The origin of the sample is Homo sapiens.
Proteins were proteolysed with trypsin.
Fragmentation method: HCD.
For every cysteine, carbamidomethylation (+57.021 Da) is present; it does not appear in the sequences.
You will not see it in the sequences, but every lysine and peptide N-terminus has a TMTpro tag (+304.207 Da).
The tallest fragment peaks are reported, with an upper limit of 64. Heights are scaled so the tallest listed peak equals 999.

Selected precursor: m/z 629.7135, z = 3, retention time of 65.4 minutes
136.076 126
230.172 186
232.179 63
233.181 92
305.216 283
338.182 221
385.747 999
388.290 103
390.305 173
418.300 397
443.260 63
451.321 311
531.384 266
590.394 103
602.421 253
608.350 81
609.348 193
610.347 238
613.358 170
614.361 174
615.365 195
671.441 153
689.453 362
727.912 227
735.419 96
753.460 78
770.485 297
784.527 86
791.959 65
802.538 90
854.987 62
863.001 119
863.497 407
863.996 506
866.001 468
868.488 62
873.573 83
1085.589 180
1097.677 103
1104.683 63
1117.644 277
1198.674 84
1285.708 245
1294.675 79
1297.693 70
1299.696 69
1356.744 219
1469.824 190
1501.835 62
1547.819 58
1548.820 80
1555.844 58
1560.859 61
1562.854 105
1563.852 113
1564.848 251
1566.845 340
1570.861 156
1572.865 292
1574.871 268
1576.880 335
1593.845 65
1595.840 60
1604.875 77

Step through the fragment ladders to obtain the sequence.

From precursor m/z 629.7135 and charge 3+, the neutral mass comes to 1886.119 Da.

y ions, from the C-terminus, starting at water plus a proton (19.018):
y1 451.321: +432.303 = K(+304.21)
y3 770.485: +319.164 = a gap that fits R + Y (order open)
y(n) 1085.589: +315.104 = a gap that fits E + W (order open)
y(n) 1198.674: +113.085 = L/I
y(n) 1285.708: +87.034 = S
y(n) 1356.744: +71.036 = A
y(n) 1469.824: +113.080 = L/I
Delta mass, final y ion to intact peptide (MH+): 417.30 = L/I with the terminal +304.21

b series, read from the N-terminus, beginning at a proton (1.007):
b1 418.300: +417.293 = L/I with the terminal +304.21
b2 531.384: +113.084 = L/I
b3 602.421: +71.037 = A
b4 689.453: +87.032 = S
b5 802.538: +113.085 = L/I
b6 873.573: +71.035 = A
b8 1117.644: +244.071 = a gap that fits D + E, or M(+15.99) + P (order open)
Remainder from the last b ion to MH+ minus water: 751.47 = a stretch that the mass alone does not identify

Partial sequence: LLASLA[244.071 Da][319.164 Da]K. I and L are not distinguished.

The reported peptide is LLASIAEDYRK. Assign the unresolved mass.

The gap of 244.071 is ED, calculated 244.070.
The gap of 319.164 is YR, calculated 319.164.
The peptide's calculated mass is 1886.112 Da.

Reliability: 99%
Peak identities:
mz,ion
136.076,imm. Y
305.216,whole tag
385.747,y3^2
390.305,a1
418.300,b1
443.260,y4^2
451.321,y1
531.384,b2
590.394,y2-NH3
602.421,b3
671.441,b4-H2O
689.453,b4
735.419,y10^2
753.460,y3-NH3
770.485,y3
784.527,b5-H2O
802.538,b5
868.488,y4-NH3
873.573,b6
1085.589,y6
1117.644,b8
1198.674,y7
1285.708,y8
1356.744,y9
1469.824,y10